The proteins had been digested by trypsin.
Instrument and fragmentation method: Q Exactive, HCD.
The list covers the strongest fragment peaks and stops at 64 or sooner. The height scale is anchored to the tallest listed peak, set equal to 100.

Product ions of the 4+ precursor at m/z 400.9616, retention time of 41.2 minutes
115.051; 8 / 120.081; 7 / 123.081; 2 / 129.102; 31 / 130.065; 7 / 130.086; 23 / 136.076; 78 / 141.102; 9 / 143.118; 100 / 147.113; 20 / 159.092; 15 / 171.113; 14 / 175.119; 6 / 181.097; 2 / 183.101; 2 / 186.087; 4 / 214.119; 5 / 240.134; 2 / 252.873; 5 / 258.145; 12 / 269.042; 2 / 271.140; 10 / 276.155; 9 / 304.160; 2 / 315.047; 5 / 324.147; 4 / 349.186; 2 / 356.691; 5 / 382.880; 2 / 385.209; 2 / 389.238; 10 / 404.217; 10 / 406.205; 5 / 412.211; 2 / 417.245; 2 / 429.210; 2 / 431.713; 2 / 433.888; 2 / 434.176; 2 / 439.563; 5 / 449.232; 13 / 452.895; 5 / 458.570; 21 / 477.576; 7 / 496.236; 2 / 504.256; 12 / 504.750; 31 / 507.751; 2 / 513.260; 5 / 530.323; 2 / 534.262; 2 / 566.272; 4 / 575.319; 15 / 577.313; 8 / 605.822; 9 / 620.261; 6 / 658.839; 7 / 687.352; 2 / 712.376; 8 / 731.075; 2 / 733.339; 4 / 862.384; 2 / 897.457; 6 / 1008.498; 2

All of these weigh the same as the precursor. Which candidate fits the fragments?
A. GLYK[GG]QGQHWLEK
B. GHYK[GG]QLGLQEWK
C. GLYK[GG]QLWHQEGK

Option A. b and y ion matches: 11 for A, 1 for B and 6 for C.

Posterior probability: 0.99
Ion assignments:
- 147.113: y1 +K
- 276.155: y2 +E
- 389.238: y3 +L
- 575.319: y4 +W
- 712.376: y5 +H
- 356.691: y5^2
- 897.457: y7 +GQ
- 449.232: y7^2
- 513.260: y8^2 +Q
- 477.576: y10^3 +YK[GG]
- 171.113: b2 +GL
- 129.102: y1-18
- 130.086: y1-17
- 258.145: y2-18
- 412.211: y6-17^2
- 504.256: y8-18^2
- 687.352: b5-17
- 1008.498: b8-18
- 504.750: b8-18^2
- 143.118: a2
- 186.087: internal-QG
- 324.147: internal-HW
- 406.205: internal-YK[GG]
- 429.210: internal-WLE
- 534.262: internal-YK[GG]Q
- 566.272: internal-HWLE
- 136.076: immonium Y
- 159.092: immonium W